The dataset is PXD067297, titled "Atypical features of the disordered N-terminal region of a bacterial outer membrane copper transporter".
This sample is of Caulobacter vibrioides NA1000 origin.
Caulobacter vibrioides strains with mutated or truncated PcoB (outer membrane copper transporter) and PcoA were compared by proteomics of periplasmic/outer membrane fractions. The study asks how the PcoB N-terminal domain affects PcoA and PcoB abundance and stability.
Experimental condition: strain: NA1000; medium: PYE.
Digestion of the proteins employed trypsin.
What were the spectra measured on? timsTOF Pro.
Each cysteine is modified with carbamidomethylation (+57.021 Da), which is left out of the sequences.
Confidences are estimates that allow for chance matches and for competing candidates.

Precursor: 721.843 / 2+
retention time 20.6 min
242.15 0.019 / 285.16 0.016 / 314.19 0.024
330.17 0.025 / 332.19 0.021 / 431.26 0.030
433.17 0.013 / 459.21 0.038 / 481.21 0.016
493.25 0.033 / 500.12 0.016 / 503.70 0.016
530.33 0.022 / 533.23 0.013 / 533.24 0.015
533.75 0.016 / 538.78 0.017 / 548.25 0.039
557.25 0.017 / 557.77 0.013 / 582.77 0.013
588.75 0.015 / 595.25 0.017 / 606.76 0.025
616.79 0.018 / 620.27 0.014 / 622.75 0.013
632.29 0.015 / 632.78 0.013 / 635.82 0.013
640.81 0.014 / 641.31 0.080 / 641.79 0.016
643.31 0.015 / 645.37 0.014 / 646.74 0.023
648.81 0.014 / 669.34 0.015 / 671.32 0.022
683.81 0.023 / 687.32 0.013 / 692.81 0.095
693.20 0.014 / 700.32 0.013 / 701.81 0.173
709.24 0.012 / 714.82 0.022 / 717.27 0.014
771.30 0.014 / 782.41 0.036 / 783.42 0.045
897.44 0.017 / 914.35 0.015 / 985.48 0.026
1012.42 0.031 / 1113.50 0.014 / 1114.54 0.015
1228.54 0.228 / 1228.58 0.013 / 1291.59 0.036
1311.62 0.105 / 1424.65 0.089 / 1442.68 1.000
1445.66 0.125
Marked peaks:
332.19,y3+ +QGK
431.26,y4+ +V
530.33,y5+ +V
645.37,y6+ +D
782.41,y7+ +H
897.44,y8+ +D
1113.50,y10+ +ES
1228.54,y11+ +D
671.32,y12++ +I
330.17,b3+ +TID
459.21,b4+ +E
1012.42,b9+
620.27,b11++ +VQ
548.25,y10-H2O++
1442.68,p+
Best candidate: TIDESDHDVVQGK - very strong
Formula: C59H95N17O25 | Monoisotopic mass: 1441.6685 Da | Intensity explained: 52% | Bond coverage: 11 of 12 | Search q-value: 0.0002 | Protein match: Inositol-1-monophosphatase (suhB, Q9A3D5) | Protein's organism: Caulobacter vibrioides | Measured neutral mass: 1441.671 Da | Cleavage: one end was not made by the enzyme | Order taken from the database: G12-K13